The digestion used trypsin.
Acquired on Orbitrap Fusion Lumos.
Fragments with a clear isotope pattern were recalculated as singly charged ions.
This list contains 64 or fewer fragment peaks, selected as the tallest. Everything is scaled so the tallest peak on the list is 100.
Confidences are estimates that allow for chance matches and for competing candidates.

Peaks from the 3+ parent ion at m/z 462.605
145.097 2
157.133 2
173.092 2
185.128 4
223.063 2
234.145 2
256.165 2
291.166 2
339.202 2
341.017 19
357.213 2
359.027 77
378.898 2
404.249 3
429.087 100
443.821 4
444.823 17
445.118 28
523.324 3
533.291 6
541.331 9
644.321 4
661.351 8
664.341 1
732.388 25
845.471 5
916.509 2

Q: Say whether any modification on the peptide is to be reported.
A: Negative.

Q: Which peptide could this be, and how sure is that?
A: {"TALALAIAQELGSK": 0.99}

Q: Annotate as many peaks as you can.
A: y2 = 234.145 | y3 = 291.166 | y4 = 404.249 | y5 = 533.291 | y6 = 661.351 | y7 = 732.388 | y8 = 845.471 | y9 = 916.509 | b2 = 173.092 | b4 = 357.213 | b6 = 541.331 | y6-17 = 644.321 | b4-18 = 339.202 | b6-18 = 523.324 | a2 = 145.097 | internal-ALA = 256.165

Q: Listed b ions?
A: b2, b4 and b6.